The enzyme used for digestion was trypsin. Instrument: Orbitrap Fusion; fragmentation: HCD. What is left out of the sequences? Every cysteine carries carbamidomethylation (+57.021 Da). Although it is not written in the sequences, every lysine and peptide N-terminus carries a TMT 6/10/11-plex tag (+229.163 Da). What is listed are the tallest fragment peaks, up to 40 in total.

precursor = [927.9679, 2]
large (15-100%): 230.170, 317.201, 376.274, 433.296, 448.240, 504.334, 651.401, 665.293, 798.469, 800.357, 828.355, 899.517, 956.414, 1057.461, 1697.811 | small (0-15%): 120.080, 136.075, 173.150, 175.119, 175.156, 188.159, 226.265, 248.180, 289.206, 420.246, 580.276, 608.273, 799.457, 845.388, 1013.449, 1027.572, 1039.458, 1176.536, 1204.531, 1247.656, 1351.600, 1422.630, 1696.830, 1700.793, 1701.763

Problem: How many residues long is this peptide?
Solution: Residue count: 12.

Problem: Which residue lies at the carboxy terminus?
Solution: Lysine [K].

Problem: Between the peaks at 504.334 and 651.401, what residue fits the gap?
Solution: The step is 147.067; phenylalanine (F) has residue mass 147.068 and matches it.

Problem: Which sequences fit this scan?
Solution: SMCGYQTFFAGK
P(correct): 0.99
Alternative assignments: none close

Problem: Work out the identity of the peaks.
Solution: 230.170: cleaved tag, 433.296: y2, 504.334: y3, 317.201: b1, 956.414: b6, 651.401: y4, 376.274: y1, 800.357: a5, 828.355: b5, 1057.461: b7, 665.293: b4, 798.469: y5, 899.517: y6, 448.240: b2, 1204.531: b8, 608.273: b3, 580.276: a3, 1351.600: b9, 420.246: a2, 136.075: immonium Y, 1027.572: y7, 1422.630: b10, 120.080: immonium F, 289.206: a1, 1176.536: a8, 1247.656: y9, 1039.458: b7-H2O

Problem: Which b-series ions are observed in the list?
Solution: b1, b2, b3, b4, b5, b6, b7, b8, b9 and b10.